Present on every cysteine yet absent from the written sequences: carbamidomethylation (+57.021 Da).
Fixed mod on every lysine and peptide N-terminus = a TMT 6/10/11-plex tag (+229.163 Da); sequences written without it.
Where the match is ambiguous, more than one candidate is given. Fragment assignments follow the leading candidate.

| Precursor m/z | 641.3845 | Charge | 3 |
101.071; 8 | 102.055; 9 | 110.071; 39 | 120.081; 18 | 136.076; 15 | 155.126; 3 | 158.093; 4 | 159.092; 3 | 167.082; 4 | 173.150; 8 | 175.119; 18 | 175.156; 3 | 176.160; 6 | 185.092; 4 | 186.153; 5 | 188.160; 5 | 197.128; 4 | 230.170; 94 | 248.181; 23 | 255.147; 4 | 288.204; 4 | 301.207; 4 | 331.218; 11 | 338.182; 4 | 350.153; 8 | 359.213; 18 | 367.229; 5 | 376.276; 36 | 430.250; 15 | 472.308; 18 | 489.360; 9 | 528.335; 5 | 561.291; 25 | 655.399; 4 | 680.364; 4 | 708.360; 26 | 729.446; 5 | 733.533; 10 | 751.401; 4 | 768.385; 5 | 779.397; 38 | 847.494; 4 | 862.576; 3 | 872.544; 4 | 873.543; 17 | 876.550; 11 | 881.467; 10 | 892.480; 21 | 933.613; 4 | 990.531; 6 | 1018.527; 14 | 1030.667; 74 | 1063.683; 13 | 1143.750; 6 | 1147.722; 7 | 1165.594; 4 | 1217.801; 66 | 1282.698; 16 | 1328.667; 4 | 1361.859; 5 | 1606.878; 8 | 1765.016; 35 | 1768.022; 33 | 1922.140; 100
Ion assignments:
- y1 +K, 376.276
- y2 +K, 733.533
- y3 +E, 862.576
- y4 +A, 933.613
- y5 +P, 1030.667
- y6 +L, 1143.750
- y8 +FA, 1361.859
- b1 +E, 359.213
- b2 +A, 430.250
- b3 +M, 561.291
- b4 +F, 708.360
- b5 +A, 779.397
- b6 +L, 892.480
- a1, 331.218
- a4, 680.364
- a5, 751.401
- precursor, 1922.140
- int(AMF), 350.153
- int(PAEK), 655.399
- imm E, 102.055
- imm F, 120.081
- whole tag, 230.170
Top hit: EAMFALPAEKK
Conf.: secure
Runners-up: none
Mods: only the fixed ones
Chemical formula: C80[13C]12H151N16[15N]3O22S
Intensity explained: 53%
Protein match: Disheveled-associated activator of morphogenesis 1 (DAAM1, Q9Y4D1)
Species: Homo sapiens
Precursor neutral mass: 1921.132 Da
Residues whose order the peaks leave open: none

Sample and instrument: This sample is of Homo sapiens origin. Sample conditions: material: esophageal biopsy; multiplexed: Barrett's esophagus, paired adjacent normal and non-Barrett's control biopsies. The peptides come from proteins digested with trypsin. MS instrument: Q Exactive HF-X. The software merged each recognised isotope cluster into one peak at charge 1.